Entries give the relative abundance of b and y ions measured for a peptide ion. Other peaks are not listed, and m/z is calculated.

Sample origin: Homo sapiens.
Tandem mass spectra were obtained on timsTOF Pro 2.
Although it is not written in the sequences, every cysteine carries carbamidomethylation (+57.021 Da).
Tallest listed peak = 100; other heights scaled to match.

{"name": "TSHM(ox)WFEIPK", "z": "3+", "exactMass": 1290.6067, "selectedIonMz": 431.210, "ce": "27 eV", "x": [244.166, 326.146, 357.250, 473.181, 595.787, 633.361, 659.261], "rel_int": [87, 24, 98, 50, 100, 65, 74], "ion": ["y2", "b3", "y3", "b4", "y9²⁺", "y5", "b5"]}

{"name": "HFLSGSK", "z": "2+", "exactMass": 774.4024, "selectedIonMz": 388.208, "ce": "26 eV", "x": [234.145, 285.135, 291.166, 378.198, 398.219, 491.282, 542.272, 629.304, 638.351], "rel_int": [100, 14, 48, 60, 25, 43, 45, 53, 53], "ion": ["y2", "b2", "y3", "y4", "b3", "y5", "b5", "b6", "y6"]}

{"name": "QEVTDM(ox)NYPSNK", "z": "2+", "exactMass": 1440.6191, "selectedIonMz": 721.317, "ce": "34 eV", "x": [258.108, 348.188, 357.177, 445.241, 573.251, 608.304, 720.287, 722.347, 869.382, 984.409, 997.393, 1085.457, 1184.525], "rel_int": [37, 36, 26, 100, 14, 16, 17, 26, 22, 29, 8, 7, 7], "ion": ["b2", "y3", "b3", "y4", "b5", "y5", "b6", "y6", "y7", "y8", "b8", "y9", "y10"]}

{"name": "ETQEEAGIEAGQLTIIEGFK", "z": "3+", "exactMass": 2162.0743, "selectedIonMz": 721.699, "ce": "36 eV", "x": [294.181, 351.203, 359.156, 460.776, 480.245, 488.199, 524.805, 588.835, 593.329, 617.241, 653.356, 688.278, 706.413, 745.300, 807.461, 858.384, 920.545, 987.427, 1048.604, 1058.464, 1105.625, 1176.662, 1243.544, 1305.705], "rel_int": [26, 33, 11, 55, 50, 51, 76, 38, 100, 21, 30, 56, 22, 49, 55, 10, 22, 10, 24, 23, 20, 23, 20, 41], "ion": ["y2", "y3", "b3", "y8²⁺", "y4", "b4", "y9²⁺", "y11²⁺", "y5", "b5", "y12²⁺", "b6", "y6", "b7", "y7", "b8", "y8", "b9", "y9", "b10", "y10", "y11", "b12", "y12"]}

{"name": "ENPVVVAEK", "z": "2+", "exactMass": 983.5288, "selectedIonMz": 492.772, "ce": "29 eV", "x": [276.155, 347.193, 446.261, 539.282, 545.329, 644.398, 741.451, 855.493], "rel_int": [41, 42, 50, 46, 100, 22, 72, 16], "ion": ["y2", "y3", "y4", "b5", "y5", "y6", "y7", "y8"]}

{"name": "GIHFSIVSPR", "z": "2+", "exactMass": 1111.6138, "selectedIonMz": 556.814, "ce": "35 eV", "x": [272.172, 308.172, 458.272, 542.272, 571.356, 658.388, 805.457], "rel_int": [65, 30, 27, 100, 26, 60, 68], "ion": ["y2", "b3", "y4", "b5", "y5", "y6", "y7"]}

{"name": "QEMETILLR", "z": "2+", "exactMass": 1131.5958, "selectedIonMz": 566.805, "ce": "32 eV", "x": [288.203, 401.287, 514.371, 615.419, 744.461, 875.502, 1004.544], "rel_int": [64, 100, 35, 70, 44, 56, 26], "ion": ["y2", "y3", "y4", "y5", "y6", "y7", "y8"]}

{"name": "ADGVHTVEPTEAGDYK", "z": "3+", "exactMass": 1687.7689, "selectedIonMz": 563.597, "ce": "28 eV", "x": [244.093, 310.176, 340.672, 392.180, 405.193, 425.203, 440.706, 453.719, 480.220, 482.225, 504.243, 553.262, 568.765, 581.268, 632.794, 673.815, 680.336, 682.304, 751.860, 783.352, 809.373, 809.379, 880.405, 1007.479, 1009.447, 1108.516, 1136.522], "rel_int": [29, 78, 28, 15, 31, 10, 52, 38, 18, 47, 10, 50, 28, 88, 33, 20, 28, 58, 17, 37, 100, 74, 31, 5, 11, 5, 10], "ion": ["b3", "y2", "b7²⁺", "y7²⁺", "b8²⁺", "y3", "y8²⁺", "b9²⁺", "b5", "y4", "b10²⁺", "y5", "b11²⁺", "b6", "b13²⁺", "y12²⁺", "b7", "y6", "y14²⁺", "y7", "y15²⁺", "b8", "y8", "b10", "y9", "y10", "b11"]}

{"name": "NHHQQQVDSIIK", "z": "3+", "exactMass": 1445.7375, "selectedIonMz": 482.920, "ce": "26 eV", "x": [252.109, 259.117, 260.197, 323.146, 373.281, 387.176, 389.168, 436.710, 460.313, 465.766, 494.223, 517.227, 529.796, 537.739, 575.340, 594.281, 598.325, 645.285, 666.855, 674.408, 773.344, 802.467, 872.412, 930.525, 1058.584, 1074.471], "rel_int": [39, 37, 40, 43, 19, 24, 47, 38, 66, 10, 100, 75, 21, 56, 41, 8, 55, 49, 78, 66, 20, 32, 33, 21, 19, 19], "ion": ["b2", "b4²⁺", "y2", "b5²⁺", "y3", "b6²⁺", "b3", "b7²⁺", "y4", "y8²⁺", "b8²⁺", "b4", "y9²⁺", "b9²⁺", "y5", "b10²⁺", "y10²⁺", "b5", "y11²⁺", "y6", "b6", "y7", "b7", "y8", "y9", "b9"]}

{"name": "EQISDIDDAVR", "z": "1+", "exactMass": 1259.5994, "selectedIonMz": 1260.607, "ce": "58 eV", "x": [345.224, 371.193, 460.251, 573.251, 686.336, 688.362, 803.389, 890.421, 987.427, 1131.564], "rel_int": [100, 44, 78, 46, 40, 81, 79, 35, 35, 16], "ion": ["y3", "b3", "y4", "b5", "b6", "y6", "y7", "y8", "b9", "y10"]}

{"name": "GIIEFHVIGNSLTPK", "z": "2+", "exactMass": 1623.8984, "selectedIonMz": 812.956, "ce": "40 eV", "x": [244.166, 284.197, 345.213, 413.239, 659.372, 697.367, 716.394, 829.478, 909.519, 928.546, 1065.605], "rel_int": [50, 100, 100, 24, 70, 26, 28, 24, 22, 20, 42], "ion": ["y2", "b3", "y3", "b4", "y6", "b6", "y7", "y8", "b8", "y9", "y10"]}